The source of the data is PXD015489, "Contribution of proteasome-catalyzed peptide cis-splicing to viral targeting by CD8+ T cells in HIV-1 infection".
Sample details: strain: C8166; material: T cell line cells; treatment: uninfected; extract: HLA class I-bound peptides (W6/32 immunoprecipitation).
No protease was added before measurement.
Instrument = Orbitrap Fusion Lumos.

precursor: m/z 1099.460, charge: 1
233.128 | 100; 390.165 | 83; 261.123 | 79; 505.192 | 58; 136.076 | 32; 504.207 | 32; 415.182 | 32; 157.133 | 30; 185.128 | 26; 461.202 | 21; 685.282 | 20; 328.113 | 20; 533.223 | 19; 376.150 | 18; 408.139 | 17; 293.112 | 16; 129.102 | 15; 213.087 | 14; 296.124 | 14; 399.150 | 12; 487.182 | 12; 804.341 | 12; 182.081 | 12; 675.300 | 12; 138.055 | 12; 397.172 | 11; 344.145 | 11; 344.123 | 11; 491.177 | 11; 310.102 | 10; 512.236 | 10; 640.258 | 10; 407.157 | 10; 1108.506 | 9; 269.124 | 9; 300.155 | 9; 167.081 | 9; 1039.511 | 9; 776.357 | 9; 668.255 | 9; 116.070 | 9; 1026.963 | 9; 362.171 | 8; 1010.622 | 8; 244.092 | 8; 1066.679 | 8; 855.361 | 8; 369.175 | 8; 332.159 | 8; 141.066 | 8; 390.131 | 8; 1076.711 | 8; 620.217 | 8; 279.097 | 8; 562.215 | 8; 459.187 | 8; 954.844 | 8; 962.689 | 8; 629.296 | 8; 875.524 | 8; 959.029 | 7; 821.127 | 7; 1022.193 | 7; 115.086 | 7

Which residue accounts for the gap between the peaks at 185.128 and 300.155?
It works out to 115.027, which fits aspartate (D) (residue mass 115.027).

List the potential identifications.
ALDDPYENY
Posterior probability: 0.99
Could also be: none

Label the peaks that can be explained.
m/z 136.076: imm Y
m/z 157.133: a2
m/z 182.081: y1
m/z 185.128: b2
m/z 296.124: y2
m/z 300.155: b3
m/z 328.113: DDP internal
m/z 344.145: LDD internal
m/z 376.150: DPY internal
m/z 390.165: PYE internal
m/z 397.172: b4-H2O
m/z 407.157: y3-H2O
m/z 415.182: b4
m/z 491.177: DDPY internal
m/z 504.207: PYEN internal
m/z 505.192: DPYE internal
m/z 512.236: b5
m/z 668.255: y5-NH3
m/z 675.300: b6
m/z 685.282: y5
m/z 804.341: b7

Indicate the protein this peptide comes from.
Calcium homeostasis endoplasmic reticulum protein (CHERP, Q8IWX8), residues 889 to 897.

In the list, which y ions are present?
y1, y2 and y5.

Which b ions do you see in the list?
b2, b3, b4, b5, b6 and b7.